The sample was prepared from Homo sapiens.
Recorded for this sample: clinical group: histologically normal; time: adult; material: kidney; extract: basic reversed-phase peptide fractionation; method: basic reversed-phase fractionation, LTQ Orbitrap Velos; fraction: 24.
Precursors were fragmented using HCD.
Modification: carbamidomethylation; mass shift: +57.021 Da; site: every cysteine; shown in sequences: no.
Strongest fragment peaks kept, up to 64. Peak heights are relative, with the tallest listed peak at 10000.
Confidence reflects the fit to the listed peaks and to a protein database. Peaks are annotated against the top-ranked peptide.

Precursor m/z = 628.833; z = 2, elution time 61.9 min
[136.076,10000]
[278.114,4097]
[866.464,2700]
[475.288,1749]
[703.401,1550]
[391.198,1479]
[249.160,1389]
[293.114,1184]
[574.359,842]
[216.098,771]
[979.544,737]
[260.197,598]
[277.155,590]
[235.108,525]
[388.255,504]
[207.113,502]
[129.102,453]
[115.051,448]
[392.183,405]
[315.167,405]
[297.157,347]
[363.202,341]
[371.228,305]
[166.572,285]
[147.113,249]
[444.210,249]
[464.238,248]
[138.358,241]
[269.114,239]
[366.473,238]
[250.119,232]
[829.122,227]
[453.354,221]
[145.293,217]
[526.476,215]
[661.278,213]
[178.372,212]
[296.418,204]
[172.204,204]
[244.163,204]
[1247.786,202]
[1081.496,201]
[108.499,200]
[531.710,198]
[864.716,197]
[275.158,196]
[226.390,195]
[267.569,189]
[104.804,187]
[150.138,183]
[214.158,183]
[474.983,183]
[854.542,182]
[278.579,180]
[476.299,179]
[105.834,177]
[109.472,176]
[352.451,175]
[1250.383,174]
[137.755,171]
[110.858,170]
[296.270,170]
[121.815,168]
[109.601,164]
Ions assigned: y1 = 147.113; y2 = 260.197; y3 = 388.255; y4 = 475.288; y5 = 574.359; y6 = 703.401; y7 = 866.464; y8 = 979.544; b1 = 115.051; b2 = 278.114; b3 = 391.198; y1-H2O = 129.102; y3-NH3 = 371.228; a2 = 250.119; a3 = 363.202; int(SQ) = 216.098; int(YL-CO) = 249.160; int(YL) = 277.155; int(YE) = 293.114; int(VSQ-H2O) = 297.157; int(VSQ) = 315.167; int(YEV) = 392.183; int(EVSQ) = 444.210; Y immonium = 136.076
Matches:
#1 (+43.01)-AYLYEVSQLK, probability 0.99
Mods: carbamylation on the N-terminus; Molecular formula: C58H89N13O18; Calculated mass: 1255.6449 Da; Matched intensity: 79%; Cleavages seen: 9 of 9; Species: Homo sapiens; Order taken from the database: none